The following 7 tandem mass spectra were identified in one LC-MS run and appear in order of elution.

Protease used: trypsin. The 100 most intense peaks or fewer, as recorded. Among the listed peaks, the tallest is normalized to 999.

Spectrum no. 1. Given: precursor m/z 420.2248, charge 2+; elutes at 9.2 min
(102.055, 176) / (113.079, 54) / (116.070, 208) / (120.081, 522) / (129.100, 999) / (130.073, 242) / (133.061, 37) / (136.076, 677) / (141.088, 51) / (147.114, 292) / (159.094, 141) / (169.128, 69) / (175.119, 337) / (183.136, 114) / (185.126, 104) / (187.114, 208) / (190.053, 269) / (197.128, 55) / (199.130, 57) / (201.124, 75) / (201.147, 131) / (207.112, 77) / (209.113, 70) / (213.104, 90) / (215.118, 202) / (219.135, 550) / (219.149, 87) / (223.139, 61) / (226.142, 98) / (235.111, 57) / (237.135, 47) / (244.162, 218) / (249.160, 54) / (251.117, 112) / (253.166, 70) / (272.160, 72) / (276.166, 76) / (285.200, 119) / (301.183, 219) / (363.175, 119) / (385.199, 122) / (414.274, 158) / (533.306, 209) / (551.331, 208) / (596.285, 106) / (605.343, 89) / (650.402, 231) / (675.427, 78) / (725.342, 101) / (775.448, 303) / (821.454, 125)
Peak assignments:
mz,ion
147.114,y(1)
190.053,b(1)
244.162,y(2)
276.166,y(5)²⁺
301.183,y(3)
414.274,y(4)
551.331,y(5)
596.285,b(5)
650.402,y(6)
Sequence: [+42.0106]-M[+15.9949]VHLGPK
How sure: 0.99
Next best: none in contention
Precursor mass error: -2.5 ppm

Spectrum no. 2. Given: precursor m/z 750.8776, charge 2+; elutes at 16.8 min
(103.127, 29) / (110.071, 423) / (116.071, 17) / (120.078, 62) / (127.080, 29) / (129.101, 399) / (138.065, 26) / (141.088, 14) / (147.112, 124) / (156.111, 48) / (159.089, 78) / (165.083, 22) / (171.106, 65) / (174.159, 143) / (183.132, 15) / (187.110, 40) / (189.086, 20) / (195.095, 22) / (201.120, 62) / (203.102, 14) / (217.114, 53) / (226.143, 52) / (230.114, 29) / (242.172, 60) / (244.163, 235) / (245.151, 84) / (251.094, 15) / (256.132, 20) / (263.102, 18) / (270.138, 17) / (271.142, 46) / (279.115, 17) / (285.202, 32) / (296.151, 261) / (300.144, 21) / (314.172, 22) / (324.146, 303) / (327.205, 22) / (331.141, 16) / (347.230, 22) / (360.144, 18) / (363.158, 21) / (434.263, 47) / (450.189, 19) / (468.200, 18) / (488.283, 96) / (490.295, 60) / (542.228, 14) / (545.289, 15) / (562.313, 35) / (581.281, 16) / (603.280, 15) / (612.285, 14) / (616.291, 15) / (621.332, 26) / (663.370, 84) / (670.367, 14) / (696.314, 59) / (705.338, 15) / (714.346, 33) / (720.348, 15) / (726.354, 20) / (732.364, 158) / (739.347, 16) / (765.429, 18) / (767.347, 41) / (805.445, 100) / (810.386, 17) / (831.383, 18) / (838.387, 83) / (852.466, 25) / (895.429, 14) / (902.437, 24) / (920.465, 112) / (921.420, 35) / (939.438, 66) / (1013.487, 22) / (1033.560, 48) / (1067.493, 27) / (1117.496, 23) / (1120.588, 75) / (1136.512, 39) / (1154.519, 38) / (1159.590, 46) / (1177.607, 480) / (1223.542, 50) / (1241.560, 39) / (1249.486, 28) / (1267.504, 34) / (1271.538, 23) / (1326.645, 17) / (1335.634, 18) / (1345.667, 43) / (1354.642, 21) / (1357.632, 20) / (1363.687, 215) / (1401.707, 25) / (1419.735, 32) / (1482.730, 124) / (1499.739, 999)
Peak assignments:
mz,ion
110.071,immonium H
129.101,y(1)-H2O
147.112,y(1)
159.089,immonium W
230.114,int. TQ
296.151,a(2)
324.146,b(2)
331.141,int. WGS
347.230,y(3)
363.158,b(3)-H2O
434.263,y(4)
450.189,b(4)-H2O
468.200,b(4)
545.289,y(5)-NH3
562.313,y(5)
581.281,b(5)
612.285,b(12)-H2O²⁺
663.370,y(6)
696.314,b(6)
767.347,b(7)
805.445,y(8)
810.386,a(8)
838.387,b(8)
920.465,y(9)
921.420,b(9)-H2O
939.438,b(9)
1033.560,y(10)
1067.493,b(10)
1120.588,y(11)
1136.512,b(11)-H2O
1154.519,b(11)
1159.590,y(12)-H2O
1177.607,y(12)
1223.542,b(12)-H2O
1241.560,b(12)
1326.645,a(13)
1345.667,y(13)-H2O
1354.642,b(13)
1363.687,y(13)
Sequence: HWGSLDAATQSSIK
How sure: 0.99
Next best: none in contention
Precursor mass error: +2.5 ppm

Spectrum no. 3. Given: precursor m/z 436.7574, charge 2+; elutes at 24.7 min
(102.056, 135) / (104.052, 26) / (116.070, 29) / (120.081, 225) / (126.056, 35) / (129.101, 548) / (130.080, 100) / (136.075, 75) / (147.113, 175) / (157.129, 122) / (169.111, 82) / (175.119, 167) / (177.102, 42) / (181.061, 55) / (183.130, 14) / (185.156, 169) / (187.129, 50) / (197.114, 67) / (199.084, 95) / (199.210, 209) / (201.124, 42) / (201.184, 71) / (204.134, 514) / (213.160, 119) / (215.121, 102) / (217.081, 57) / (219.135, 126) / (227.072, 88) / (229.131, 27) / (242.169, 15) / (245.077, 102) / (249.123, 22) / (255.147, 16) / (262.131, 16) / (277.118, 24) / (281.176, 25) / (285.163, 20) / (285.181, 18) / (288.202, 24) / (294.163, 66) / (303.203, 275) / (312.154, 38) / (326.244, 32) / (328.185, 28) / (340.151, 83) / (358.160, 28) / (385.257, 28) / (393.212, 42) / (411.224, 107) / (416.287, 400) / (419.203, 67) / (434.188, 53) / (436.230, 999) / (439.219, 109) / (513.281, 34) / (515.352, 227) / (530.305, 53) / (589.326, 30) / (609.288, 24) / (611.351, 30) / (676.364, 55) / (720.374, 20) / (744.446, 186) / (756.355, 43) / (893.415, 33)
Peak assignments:
mz,ion
102.056,a(1)
129.101,y(1)-H2O
147.113,y(1)
204.134,y(2)
217.081,a(2)
245.077,b(2)
303.203,y(3)
326.244,int. LVL
328.185,int. DLV
340.151,b(3)-H2O
358.160,b(3)
416.287,y(4)
439.219,b(4)-H2O
515.352,y(5)
Sequence: EDLVLVGK
How sure: 0.99
Next best: none in contention
Precursor mass error: -1.4 ppm

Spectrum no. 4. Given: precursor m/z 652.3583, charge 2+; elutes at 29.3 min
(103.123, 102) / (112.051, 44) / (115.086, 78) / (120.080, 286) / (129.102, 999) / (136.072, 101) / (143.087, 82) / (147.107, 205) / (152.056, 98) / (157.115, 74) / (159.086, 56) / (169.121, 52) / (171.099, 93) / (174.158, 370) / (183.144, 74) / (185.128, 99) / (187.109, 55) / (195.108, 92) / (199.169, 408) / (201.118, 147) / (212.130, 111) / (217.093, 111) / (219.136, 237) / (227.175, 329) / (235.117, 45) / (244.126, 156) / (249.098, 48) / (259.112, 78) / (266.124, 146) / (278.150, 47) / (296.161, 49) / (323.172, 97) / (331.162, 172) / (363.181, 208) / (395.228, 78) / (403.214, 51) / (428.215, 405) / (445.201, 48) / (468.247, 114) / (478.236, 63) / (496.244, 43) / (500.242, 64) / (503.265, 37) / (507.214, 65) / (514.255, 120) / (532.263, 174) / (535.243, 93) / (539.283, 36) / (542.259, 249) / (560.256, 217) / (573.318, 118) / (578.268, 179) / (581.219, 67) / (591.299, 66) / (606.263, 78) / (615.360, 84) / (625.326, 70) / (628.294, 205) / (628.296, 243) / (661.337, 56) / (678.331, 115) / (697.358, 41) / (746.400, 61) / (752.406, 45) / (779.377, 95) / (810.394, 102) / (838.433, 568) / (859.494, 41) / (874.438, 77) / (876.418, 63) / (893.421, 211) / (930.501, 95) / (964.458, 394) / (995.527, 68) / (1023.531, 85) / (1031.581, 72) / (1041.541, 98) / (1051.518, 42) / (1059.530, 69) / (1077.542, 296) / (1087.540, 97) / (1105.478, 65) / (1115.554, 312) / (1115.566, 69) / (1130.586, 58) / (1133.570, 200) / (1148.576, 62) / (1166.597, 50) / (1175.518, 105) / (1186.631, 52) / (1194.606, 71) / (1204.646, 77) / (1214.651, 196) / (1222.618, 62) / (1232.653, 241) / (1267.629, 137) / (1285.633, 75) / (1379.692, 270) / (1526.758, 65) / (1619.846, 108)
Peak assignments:
mz,ion
129.102,y(1)-H2O
227.175,b(2)
244.126,y(2)-H2O
591.299,y(5)
678.331,y(6)
779.377,y(7)
893.421,y(8)
964.458,y(9)
1059.530,y(10)-H2O
1077.542,y(10)
Sequence: ILIANTSLDTDK
How sure: 0.99
Next best: none in contention
Precursor mass error: -0.8 ppm

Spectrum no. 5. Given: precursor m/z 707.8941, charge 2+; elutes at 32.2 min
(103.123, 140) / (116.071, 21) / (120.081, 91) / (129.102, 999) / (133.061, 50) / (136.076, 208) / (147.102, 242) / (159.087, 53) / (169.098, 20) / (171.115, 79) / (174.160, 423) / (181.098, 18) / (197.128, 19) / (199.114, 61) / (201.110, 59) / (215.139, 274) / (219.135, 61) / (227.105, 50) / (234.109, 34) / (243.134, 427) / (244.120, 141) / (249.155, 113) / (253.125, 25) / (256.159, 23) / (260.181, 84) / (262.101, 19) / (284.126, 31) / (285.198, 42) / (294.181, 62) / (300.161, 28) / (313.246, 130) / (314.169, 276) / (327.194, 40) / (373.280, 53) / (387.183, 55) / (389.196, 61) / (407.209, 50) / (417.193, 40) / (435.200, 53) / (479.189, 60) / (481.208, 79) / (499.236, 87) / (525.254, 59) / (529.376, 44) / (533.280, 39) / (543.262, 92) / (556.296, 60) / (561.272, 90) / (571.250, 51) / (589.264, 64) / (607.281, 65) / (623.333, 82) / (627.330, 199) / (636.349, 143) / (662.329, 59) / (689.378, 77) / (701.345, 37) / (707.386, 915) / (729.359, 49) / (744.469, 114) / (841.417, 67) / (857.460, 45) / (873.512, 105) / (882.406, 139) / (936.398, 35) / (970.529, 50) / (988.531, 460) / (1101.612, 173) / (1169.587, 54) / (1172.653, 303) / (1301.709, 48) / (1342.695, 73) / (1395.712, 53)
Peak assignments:
mz,ion
129.102,y(1)-H2O
215.139,a(2)
243.134,b(2)
314.169,b(3)
373.280,y(3)
529.376,y(5)
744.469,y(7)
873.512,y(8)
970.529,y(9)-H2O
988.531,y(9)
1101.612,y(10)
1172.653,y(11)
1301.709,y(12)
Sequence: IEAIDESQGVIIK
How sure: 0.99
Next best: none in contention
Precursor mass error: +1.5 ppm

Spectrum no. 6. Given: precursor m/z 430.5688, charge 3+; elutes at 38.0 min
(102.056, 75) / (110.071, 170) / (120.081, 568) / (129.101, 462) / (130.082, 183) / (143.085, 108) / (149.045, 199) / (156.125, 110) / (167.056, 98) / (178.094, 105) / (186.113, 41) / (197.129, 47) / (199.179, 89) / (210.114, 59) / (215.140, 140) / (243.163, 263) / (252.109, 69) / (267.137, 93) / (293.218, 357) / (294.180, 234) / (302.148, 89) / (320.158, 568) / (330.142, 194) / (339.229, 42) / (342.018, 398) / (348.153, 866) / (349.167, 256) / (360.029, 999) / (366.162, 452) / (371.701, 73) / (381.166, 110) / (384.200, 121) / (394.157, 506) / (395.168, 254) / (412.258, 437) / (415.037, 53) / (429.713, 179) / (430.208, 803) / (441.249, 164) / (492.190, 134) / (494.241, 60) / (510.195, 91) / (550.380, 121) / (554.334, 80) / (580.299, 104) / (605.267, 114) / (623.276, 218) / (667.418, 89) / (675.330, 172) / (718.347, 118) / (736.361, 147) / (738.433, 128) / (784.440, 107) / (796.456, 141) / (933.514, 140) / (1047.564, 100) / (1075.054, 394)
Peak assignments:
mz,ion
102.056,immonium E
110.071,immonium H
120.081,immonium F
129.101,y(1)-H2O
215.140,a(2)
294.180,y(2)
441.249,y(3)
494.241,b(4)
510.195,int. ENHE
554.334,y(4)
580.299,y(9)-NH3²⁺
605.267,b(5)-H2O
623.276,b(5)
667.418,y(5)
718.347,b(6)-H2O
736.361,b(6)
796.456,y(6)
933.514,y(7)
1047.564,y(8)
Sequence: LENHEIIFFK
How sure: 0.99
Next best: none in contention
Precursor mass error: +2.3 ppm

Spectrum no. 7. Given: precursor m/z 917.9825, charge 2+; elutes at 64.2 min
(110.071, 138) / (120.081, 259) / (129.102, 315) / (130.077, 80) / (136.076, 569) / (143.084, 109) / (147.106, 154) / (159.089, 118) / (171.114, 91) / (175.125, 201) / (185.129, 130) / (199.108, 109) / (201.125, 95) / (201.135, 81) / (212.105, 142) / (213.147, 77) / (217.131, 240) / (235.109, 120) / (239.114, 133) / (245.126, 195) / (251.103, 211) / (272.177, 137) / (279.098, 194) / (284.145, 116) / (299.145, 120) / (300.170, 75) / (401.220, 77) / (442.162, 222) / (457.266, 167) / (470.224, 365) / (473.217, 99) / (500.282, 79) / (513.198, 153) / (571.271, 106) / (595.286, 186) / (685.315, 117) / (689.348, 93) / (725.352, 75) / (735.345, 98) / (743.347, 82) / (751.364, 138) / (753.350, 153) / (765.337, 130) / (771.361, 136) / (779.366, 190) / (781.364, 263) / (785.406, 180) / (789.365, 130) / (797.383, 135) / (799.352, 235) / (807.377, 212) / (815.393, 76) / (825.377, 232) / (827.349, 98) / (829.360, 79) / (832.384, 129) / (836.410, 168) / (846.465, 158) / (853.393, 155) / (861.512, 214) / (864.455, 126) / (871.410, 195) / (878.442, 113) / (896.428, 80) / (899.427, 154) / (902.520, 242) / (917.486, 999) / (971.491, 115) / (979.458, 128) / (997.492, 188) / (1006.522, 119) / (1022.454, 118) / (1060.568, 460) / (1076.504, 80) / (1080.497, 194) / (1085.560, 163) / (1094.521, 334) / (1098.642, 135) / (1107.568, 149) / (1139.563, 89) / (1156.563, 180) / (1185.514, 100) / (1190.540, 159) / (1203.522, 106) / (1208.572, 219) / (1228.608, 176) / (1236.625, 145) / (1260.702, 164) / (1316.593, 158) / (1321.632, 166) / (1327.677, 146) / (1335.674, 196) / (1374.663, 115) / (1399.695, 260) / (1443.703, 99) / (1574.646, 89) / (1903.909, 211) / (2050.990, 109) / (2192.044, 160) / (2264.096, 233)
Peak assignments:
mz,ion
120.081,immonium F
129.102,y(1)-H2O
401.220,b(4)
500.282,b(5)
689.348,y(6)
836.410,y(7)
1006.522,y(9)
1107.568,y(10)
1236.625,y(11)
1335.674,y(12)
Sequence: MLVGVVETGLFIDNAEK
How sure: 0.90
Next best: none in contention
Precursor mass error: -2.3 ppm